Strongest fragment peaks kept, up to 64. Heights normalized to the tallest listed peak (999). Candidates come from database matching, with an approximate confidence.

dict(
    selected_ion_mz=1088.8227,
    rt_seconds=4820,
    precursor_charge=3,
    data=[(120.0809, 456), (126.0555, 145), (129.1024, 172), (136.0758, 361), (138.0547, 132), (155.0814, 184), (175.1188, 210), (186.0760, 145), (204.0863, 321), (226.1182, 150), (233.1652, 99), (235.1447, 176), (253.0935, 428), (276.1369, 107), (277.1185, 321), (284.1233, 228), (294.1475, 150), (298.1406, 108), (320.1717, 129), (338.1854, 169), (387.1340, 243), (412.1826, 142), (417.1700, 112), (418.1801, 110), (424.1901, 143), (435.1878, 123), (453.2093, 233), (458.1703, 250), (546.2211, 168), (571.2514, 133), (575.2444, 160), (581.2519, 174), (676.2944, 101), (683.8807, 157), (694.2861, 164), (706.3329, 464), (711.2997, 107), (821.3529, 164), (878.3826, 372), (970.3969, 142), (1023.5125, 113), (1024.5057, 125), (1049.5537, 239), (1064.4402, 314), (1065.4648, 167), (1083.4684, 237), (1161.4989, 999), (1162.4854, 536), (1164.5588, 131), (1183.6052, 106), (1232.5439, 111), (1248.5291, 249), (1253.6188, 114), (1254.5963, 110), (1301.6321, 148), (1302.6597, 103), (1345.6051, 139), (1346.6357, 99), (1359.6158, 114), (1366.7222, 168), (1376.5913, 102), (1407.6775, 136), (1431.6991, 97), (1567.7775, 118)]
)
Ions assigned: 175.1188 y1 +R, 706.3329 y6, 821.3529 y7 +D, 878.3826 y8 +G, 1064.4402 y10 +GE, 1161.4989 y11 +P, 581.2519 y11²⁺, 1248.5291 y12 +S, 1376.5913 y13 +Q, 1232.5439 b10, 1345.6051 b11 +L, 1083.4684 b9-H2O, 235.1447 a2, 284.1233 int. PGE, 412.1826 int. PGEQ, 575.2444 int. PGEQY, 676.2944 int. PGEQYT, 136.0758 imm(Y)
Best candidate: VYPGEQYTYMLLATEEQSPGEGDGNC[Carbamidomethyl]VTR (prob. 0.90)
PTMs: carbamidomethylation on C26
Monoisotopic mass: 3263.4387 Da
Precursor error: +2.3 ppm
Bonds covered: 10 of 28
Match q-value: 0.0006
Protein match: Ceruloplasmin (CP, P00450)
Protein positions: 149-177
Organism: Homo sapiens
Precursor neutral mass: 3263.446 Da
Residues the ladder does not order: V1-M10, L12-E16, G20-E21, G24-T28

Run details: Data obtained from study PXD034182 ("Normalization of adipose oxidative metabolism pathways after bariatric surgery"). Organism of origin: Homo sapiens. Sample details: material: subcutaneous abdominal adipose tissue; clinical group: morbid obesity; time: baseline (at surgery). Cleavage enzyme: trypsin. Fragmentation by HCD; spectra measured on Q Exactive HF.